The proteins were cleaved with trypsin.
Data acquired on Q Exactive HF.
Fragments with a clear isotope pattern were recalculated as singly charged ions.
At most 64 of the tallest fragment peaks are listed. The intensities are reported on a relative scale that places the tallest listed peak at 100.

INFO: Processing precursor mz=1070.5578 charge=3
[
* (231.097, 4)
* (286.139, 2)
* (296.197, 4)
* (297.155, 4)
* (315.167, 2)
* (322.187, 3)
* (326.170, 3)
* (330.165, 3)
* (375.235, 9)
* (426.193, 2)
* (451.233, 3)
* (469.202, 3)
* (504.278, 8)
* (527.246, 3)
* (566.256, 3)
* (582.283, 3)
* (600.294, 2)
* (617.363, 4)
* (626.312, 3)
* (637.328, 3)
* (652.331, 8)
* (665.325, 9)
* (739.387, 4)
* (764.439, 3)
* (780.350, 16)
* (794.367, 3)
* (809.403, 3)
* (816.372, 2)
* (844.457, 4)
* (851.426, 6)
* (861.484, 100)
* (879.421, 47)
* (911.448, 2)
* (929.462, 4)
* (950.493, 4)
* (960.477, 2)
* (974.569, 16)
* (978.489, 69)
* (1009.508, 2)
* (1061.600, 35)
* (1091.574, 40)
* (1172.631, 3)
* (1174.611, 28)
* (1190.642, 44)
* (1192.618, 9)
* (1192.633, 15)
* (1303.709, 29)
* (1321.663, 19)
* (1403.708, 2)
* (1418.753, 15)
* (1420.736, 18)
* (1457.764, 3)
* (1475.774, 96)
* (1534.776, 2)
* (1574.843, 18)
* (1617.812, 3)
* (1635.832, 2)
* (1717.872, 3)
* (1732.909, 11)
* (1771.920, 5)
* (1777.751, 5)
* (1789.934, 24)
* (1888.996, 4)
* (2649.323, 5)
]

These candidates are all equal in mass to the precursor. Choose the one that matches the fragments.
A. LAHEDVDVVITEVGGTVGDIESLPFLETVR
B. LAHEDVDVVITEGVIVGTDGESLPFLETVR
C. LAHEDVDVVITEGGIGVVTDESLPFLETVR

Best fit: A
Looking at matched b and y ions, we get 27 for A, 22 for B and 20 for C.

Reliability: 99%
Peak annotations: int. TE = 231.10, int. EVG = 286.14, int. VGGT = 315.17, b3 = 322.19, int. TEV = 330.17, y3 = 375.24, b4 = 451.23, y4 = 504.28, b5 = 566.26, y5 = 617.36, a6 = 637.33, b12-H2O²⁺ = 652.33, b6 = 665.33, b14²⁺ = 739.39, b7 = 780.35, b16-H2O²⁺ = 809.40, y7-NH3 = 844.46, a8 = 851.43, y7 = 861.48, b8 = 879.42, a9 = 950.49, b9-H2O = 960.48, y8 = 974.57, b9 = 978.49, y9 = 1061.60, b10 = 1091.57, y10-H2O = 1172.63, b11-H2O = 1174.61, y10 = 1190.64, b11 = 1192.62, b12 = 1321.66, y12 = 1418.75, b13 = 1420.74, y13-H2O = 1457.76, y13 = 1475.77, b15 = 1534.78, y14 = 1574.84, b16-H2O = 1617.81, b16 = 1635.83, y16 = 1732.91, y17-H2O = 1771.92, y17 = 1789.93, y18 = 1889.00